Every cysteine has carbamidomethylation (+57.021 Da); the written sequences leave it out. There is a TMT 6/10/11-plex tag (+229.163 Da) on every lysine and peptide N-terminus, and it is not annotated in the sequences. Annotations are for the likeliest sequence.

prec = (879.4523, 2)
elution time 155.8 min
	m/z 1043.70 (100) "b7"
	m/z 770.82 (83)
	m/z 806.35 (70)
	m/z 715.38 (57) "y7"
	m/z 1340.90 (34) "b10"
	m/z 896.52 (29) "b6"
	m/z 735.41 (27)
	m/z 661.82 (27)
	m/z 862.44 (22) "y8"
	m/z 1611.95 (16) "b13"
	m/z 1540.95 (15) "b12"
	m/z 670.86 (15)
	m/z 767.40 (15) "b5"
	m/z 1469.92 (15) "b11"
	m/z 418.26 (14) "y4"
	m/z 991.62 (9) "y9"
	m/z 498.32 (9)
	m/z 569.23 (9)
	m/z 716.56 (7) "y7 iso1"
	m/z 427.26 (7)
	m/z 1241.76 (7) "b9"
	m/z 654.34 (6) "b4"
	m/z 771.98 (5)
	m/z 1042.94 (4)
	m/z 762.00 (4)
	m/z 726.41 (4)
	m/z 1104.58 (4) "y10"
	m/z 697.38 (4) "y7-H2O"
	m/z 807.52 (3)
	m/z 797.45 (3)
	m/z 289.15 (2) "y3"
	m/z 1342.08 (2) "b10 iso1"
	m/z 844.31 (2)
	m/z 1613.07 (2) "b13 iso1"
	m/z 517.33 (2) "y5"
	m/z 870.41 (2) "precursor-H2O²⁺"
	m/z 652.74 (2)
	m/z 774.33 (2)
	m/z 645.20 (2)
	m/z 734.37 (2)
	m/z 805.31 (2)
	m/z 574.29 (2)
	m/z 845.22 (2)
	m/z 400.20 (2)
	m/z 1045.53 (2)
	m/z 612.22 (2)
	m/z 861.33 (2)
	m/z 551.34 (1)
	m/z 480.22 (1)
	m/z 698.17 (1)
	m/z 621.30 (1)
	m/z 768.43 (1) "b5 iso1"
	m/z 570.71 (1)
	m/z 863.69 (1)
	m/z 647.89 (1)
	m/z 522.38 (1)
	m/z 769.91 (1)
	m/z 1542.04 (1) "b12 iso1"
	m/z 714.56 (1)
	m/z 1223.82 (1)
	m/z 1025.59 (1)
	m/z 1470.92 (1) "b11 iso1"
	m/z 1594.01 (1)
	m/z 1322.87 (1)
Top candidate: GFGYIEFPTVEAAQ
Est. probability: 0.99
Monoisotopic mass: 1756.8875 Da
Matched intensity: 55%
Bonds covered: 9 of 13
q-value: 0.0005
Peptide ends: one end was not made by the enzyme
Stretches of unproven order: G1-Y4, P8-T9

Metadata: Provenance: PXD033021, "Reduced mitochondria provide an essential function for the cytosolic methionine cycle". The specimen is from Paratrimastix pyriformis. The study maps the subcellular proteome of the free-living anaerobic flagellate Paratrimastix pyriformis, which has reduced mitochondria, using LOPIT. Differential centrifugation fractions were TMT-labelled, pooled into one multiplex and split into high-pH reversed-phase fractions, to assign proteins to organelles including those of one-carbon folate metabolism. The sample: material: cells; tmt channels: differential centrifugation subcellular fractions (LOPIT). The peptides result from digestion with trypsin. Precursors were fragmented using CID; instrument: Orbitrap Fusion. Expect fragment mass errors of up to 0.5 m/z.